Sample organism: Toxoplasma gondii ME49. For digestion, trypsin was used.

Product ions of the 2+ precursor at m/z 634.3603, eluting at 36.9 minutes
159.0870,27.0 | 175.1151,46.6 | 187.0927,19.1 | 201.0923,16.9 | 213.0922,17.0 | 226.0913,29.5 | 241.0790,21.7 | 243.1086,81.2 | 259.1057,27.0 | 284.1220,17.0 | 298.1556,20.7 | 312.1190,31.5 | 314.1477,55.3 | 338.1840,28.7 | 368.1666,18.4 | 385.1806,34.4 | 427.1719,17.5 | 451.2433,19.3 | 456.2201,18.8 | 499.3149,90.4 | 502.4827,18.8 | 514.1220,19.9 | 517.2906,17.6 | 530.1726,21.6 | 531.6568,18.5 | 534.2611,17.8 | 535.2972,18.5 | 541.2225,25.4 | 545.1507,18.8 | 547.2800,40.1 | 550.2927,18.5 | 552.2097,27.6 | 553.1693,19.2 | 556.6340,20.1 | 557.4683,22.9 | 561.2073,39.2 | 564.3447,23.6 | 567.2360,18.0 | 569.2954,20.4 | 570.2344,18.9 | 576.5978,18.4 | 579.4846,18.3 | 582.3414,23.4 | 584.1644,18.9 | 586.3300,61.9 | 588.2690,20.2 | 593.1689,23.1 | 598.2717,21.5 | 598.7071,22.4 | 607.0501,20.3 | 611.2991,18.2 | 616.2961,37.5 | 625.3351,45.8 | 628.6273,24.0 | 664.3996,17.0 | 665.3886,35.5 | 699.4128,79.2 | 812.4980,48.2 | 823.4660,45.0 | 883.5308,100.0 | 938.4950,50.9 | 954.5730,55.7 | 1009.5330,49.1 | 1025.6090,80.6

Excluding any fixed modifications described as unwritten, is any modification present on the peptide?
No reportable modification.

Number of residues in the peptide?
A total of 12 residues.

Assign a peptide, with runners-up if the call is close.
NQAAALLSPQVR
Estimated probability: 99%
Close rivals: none found

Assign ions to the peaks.
y5 (586.3300), y6 (699.4128), y7 (812.4980), y8 (883.5308), y9 (954.5730), y10 (1025.6090), b2 (243.1086), b3 (314.1477), b4 (385.1806), b5 (456.2201)